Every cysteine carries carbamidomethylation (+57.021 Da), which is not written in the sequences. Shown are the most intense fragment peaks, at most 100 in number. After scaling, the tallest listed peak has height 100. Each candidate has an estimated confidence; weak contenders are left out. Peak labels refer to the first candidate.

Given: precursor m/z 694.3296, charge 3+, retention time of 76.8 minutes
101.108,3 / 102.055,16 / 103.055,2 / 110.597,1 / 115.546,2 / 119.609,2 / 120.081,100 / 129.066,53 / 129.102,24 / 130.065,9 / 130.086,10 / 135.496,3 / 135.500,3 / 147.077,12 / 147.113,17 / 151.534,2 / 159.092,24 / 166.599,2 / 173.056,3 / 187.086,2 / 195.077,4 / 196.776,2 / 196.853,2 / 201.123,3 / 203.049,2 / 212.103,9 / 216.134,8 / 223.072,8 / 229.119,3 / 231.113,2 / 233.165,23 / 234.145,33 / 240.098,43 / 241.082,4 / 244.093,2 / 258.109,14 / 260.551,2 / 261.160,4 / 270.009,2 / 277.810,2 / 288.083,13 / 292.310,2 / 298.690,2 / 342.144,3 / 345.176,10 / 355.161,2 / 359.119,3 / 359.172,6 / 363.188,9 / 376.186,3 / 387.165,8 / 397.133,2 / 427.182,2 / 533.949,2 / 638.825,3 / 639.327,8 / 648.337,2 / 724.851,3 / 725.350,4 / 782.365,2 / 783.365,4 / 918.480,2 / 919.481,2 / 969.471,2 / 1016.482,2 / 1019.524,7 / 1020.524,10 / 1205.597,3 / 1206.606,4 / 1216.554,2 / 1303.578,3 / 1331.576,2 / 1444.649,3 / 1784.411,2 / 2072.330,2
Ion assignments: y1 = 147.113; y2 = 234.145; y3 = 363.188; y5 = 648.337; y7 = 918.480; y8 = 1019.524; y9 = 1205.597; y10 2+ = 638.825; y12 2+ = 724.851; y13 2+ = 782.365; b2 = 258.109; y1-H2O = 129.102; y1-NH3 = 130.086; y2-H2O = 216.134; y3-H2O = 345.176; b2-H2O = 240.098; b2-NH3 = 241.082; b3-H2O = 387.165; a1 = 102.055; internal DG = 173.056; internal LD-CO = 201.123; internal LD = 229.119; internal FL-CO = 233.165; internal GDA = 244.093; internal FL = 261.160; internal DGD = 288.083; internal DGDA = 359.119; internal AWT = 359.172; internal FLD = 376.186; K immonium = 101.108; F immonium = 120.081; W immonium = 159.092; y12 2+ isotope = 725.350; y7 isotope = 919.481
Sequence: EQFLDGDAWTNRWVESK (prob. 99%)
PTMs: none
Molecular formula: C93H133N25O30
Monoisotopic mass: 2079.9650 Da
Share of listed intensity explained: 69%
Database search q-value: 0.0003
Residues whose order the peaks leave open: E1-Q2, F3-L4, G6-D7, N11-R12, W13-V14

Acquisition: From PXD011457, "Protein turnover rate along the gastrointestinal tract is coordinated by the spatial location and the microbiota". The material is from Mus musculus. Sample details: fraction: SAX fraction pH 3. Proteolysis was carried out with trypsin. Frag. method: HCD.